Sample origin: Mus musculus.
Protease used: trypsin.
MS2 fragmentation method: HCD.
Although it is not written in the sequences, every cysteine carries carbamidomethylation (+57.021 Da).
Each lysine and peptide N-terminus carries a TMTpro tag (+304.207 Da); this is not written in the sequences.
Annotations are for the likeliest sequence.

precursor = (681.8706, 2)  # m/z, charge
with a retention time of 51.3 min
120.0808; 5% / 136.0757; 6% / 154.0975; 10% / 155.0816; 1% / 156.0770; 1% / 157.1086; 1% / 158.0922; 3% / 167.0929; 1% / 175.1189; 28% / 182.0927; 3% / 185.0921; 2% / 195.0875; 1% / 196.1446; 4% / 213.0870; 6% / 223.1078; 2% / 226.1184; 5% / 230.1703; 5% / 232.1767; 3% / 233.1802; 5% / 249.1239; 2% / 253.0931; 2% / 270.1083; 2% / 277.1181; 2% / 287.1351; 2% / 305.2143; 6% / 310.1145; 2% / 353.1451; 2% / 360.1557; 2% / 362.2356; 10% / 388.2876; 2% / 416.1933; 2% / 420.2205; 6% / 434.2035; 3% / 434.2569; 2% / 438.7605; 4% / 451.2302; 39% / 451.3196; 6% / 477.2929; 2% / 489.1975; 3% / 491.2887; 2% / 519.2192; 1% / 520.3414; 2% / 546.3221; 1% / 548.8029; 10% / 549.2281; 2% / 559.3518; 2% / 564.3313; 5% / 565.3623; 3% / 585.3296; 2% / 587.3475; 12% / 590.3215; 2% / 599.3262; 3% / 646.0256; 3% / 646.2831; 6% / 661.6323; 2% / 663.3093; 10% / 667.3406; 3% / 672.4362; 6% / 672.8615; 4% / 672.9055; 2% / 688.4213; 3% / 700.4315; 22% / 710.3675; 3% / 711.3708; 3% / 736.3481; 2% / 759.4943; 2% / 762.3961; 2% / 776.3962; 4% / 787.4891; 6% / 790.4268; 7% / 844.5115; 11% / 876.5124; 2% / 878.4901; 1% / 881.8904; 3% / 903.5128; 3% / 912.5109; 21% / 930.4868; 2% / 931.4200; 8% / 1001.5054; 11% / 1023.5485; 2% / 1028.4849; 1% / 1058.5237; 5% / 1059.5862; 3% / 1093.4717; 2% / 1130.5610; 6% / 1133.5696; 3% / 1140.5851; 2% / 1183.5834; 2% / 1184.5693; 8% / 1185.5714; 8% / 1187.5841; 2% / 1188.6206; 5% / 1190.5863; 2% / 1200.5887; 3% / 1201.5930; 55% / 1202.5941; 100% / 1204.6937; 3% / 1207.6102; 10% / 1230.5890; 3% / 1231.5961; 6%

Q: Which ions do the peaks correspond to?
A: 120.0808: Imm-F | 157.1086: y1-H2O | 158.0922: y1-NH3 | 175.1189: y1 | 287.1351: y2-NH3 | 305.2143: tag ion | 360.1557: internal PDF | 362.2356: b1 | 434.2035: y3-NH3 | 451.2302: y3 | 489.1975: internal PDFE | 549.2281: y4-NH3 | 559.3518: a3 | 587.3475: b3 | 646.2831: y5-NH3 | 663.3093: y5 | 672.4362: a4 | 672.8615: precursor-H2O++ | 700.4315: b4 | 776.3962: y6 | 912.5109: b6 | 1001.5054: y8 | 1059.5862: b7 | 1188.6206: b8

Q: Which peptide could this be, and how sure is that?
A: GPQLPDFER, near certain

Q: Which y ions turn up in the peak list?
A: y1, y3, y5, y6 and y8.

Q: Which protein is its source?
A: HECT-type E3 ubiquitin transferase (Herc1, E9PZP8), residues 59 to 67.

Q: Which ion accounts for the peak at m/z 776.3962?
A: The peak at m/z 776.3962 is the ion y6, which here means the last 6 residues (LPDFER), charge 1+.